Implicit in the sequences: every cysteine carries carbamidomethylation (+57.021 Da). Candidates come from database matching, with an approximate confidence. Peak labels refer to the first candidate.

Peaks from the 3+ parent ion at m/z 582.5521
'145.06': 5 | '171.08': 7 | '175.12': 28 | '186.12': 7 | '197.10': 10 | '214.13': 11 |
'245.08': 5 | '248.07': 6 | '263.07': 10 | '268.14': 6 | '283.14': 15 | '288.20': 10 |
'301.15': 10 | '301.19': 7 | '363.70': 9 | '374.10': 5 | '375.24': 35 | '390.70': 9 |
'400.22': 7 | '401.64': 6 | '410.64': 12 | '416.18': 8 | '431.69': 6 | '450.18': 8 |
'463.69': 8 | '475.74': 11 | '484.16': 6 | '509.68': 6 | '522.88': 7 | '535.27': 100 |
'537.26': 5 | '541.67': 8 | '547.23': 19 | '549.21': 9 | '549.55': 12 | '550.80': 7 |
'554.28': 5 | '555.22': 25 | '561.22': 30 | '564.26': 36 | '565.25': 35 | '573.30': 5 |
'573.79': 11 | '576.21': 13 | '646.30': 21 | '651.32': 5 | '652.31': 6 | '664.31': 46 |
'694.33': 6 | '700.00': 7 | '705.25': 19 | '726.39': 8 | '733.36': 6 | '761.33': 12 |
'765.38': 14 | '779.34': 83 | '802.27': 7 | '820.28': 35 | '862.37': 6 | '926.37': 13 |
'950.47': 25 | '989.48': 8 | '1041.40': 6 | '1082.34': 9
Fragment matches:
mz,ion
175.12,y_1
288.20,y_2
375.24,y_3
535.27,y_4
268.14,y_4++
664.31,y_5
779.34,y_6
926.37,y_7
463.69,y_7++
1041.40,y_8
301.15,b_3
416.18,b_4
576.21,b_5
705.25,b_6
820.28,b_7
410.64,b_7++
484.16,b_8++
1082.34,b_9
541.67,b_9++
646.30,y_5-H2O
761.33,y_6-H2O
862.37,y_7-CH4SO
431.69,y_7-CH4SO++
283.14,b_3-H2O
802.27,b_7-H2O
401.64,b_7-H2O++
145.06,a_2
561.22,parent-CH4SO+++
186.12,internal-GK
245.08,internal-ED
248.07,internal-CS
263.07,internal-DM[Oxidation]
Candidate sequences:
#1 DGKN[Deamidated]CEDM[Oxidation]DECSIR - 0.98
Molecular formula: C64H104N20O31S3 | Calculated mass: 1744.6339 Da | Precursor mass error: +0.4 ppm | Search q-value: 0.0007 | From protein: Fibrillin-1 (FBN1, P35555) | Observed mass: 1744.634 Da | Residues whose order the peaks leave open: D1-K3

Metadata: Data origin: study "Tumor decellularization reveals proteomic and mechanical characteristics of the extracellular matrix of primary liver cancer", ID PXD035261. The sample material stems from Homo sapiens. The protease here was trypsin. Acquired on Orbitrap Fusion Lumos with HCD.